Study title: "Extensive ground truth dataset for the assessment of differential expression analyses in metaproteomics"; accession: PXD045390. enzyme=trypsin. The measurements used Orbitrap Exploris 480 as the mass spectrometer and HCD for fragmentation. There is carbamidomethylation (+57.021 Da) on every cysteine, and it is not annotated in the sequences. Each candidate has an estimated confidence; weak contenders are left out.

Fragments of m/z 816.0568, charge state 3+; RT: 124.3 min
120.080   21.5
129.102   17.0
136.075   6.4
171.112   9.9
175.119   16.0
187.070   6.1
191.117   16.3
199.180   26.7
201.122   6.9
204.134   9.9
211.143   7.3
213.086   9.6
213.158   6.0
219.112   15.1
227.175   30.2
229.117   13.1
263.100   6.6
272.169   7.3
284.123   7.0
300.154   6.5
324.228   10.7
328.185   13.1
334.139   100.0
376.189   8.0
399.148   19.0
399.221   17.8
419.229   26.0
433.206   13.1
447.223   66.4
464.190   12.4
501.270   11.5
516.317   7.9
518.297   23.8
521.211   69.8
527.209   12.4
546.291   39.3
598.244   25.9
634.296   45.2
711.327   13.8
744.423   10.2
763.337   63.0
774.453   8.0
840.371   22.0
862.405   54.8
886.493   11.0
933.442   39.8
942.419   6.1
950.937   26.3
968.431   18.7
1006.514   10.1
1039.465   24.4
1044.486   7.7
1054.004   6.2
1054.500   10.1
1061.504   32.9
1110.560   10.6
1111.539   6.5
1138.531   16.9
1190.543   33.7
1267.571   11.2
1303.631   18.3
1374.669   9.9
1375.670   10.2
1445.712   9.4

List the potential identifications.
AFDLVPDADQALEQAVELGCER 0.99

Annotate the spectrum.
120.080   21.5 Imm-F
129.102   17.0 ?
136.075   6.4 ?
171.112   9.9 internal-AV
175.119   16.0 y1
187.070   6.1 internal-DA
191.117   16.3 a2
199.180   26.7 ?
201.122   6.9 internal-DL-CO
204.134   9.9 ?
211.143   7.3 ?
213.086   9.6 internal-PD
213.158   6.0 internal-LV
219.112   15.1 b2
227.175   30.2 ?
229.117   13.1 internal-DL
263.100   6.6 internal-FD
272.169   7.3 ?
284.123   7.0 internal-PDA
300.154   6.5 internal-AVE
324.228   10.7 ?
328.185   13.1 internal-DLV
334.139   100.0 b3
376.189   8.0 ?
399.148   19.0 internal-PDAD
399.221   17.8 internal-VELG
419.229   26.0 a4
433.206   13.1 ?
447.223   66.4 b4
464.190   12.4 y3
501.270   11.5 ?
516.317   7.9 ?
518.297   23.8 a5
521.211   69.8 y4
527.209   12.4 internal-PDADQ
546.291   39.3 b5
598.244   25.9 internal-PDADQA
634.296   45.2 y5
711.327   13.8 ?
744.423   10.2 ?
763.337   63.0 y6
774.453   8.0 ?
840.371   22.0 ?
862.405   54.8 y7
886.493   11.0 ?
933.442   39.8 y8
942.419   6.1 y17-NH3++
950.937   26.3 y17++
968.431   18.7 ?
1006.514   10.1 ?
1039.465   24.4 ?
1044.486   7.7 ?
1054.004   6.2 ?
1054.500   10.1 ?
1061.504   32.9 y9
1110.560   10.6 ?
1111.539   6.5 ?
1138.531   16.9 ?
1190.543   33.7 y10
1267.571   11.2 ?
1303.631   18.3 y11
1374.669   9.9 y12
1375.670   10.2 y12 iso1
1445.712   9.4 ?

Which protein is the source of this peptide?
PF03932 family protein CutC (cutC, Q1MLZ6, Rhizobium johnstonii), residues 123 to 144 (shared; other genes: 1).

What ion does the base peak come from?
m/z 334.139 is identified as b3, representing the first 3 residues (AFD), charge 1+.